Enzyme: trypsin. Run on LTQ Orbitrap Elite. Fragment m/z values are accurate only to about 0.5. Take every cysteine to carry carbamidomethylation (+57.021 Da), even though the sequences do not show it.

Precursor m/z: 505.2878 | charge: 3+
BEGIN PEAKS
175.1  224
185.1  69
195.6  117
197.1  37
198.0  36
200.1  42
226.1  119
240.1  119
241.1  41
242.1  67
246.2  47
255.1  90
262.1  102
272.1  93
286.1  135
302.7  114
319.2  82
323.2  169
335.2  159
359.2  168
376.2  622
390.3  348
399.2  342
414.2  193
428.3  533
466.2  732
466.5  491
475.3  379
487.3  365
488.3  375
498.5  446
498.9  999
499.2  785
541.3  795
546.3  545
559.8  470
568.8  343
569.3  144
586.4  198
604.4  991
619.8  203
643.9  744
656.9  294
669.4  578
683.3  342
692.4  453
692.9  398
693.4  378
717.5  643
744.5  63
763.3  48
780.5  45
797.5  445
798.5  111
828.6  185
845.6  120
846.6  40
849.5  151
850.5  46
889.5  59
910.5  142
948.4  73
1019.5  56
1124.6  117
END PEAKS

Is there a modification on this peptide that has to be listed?
No modification to report.

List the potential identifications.
1) REAALQQLVDRSK (99%)

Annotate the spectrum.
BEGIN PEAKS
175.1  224 [none]
185.1  69 [none]
195.6  117 [y3^2]
197.1  37 [none]
198.0  36 [none]
200.1  42 [none]
226.1  119 [none]
240.1  119 [y6^3]
241.1  41 [none]
242.1  67 [none]
246.2  47 [none]
255.1  90 [none]
262.1  102 [none]
272.1  93 [none]
286.1  135 [b2]
302.7  114 [y5^2]
319.2  82 [none]
323.2  169 [none]
335.2  159 [b6^2]
359.2  168 [y6^2]
376.2  622 [none]
390.3  348 [y3]
399.2  342 [b7^2]
414.2  193 [y7-H2O^2]
428.3  533 [b4]
466.2  732 [none]
466.5  491 [none]
475.3  379 [none]
487.3  365 [y8^2]
488.3  375 [none]
498.5  446 [none]
498.9  999 [none]
499.2  785 [p-H2O^3]
541.3  795 [b5]
546.3  545 [none]
559.8  470 [none]
568.8  343 [none]
569.3  144 [none]
586.4  198 [y5-H2O]
604.4  991 [y5]
619.8  203 [none]
643.9  744 [none]
656.9  294 [none]
669.4  578 [b6]
683.3  342 [none]
692.4  453 [none]
692.9  398 [none]
693.4  378 [none]
717.5  643 [y6]
744.5  63 [none]
763.3  48 [none]
780.5  45 [b7-NH3]
797.5  445 [b7]
798.5  111 [b7 M+1]
828.6  185 [none]
845.6  120 [y7]
846.6  40 [y7 M+1]
849.5  151 [none]
850.5  46 [none]
889.5  59 [none]
910.5  142 [b8]
948.4  73 [none]
1019.5  56 [none]
1124.6  117 [b10]
END PEAKS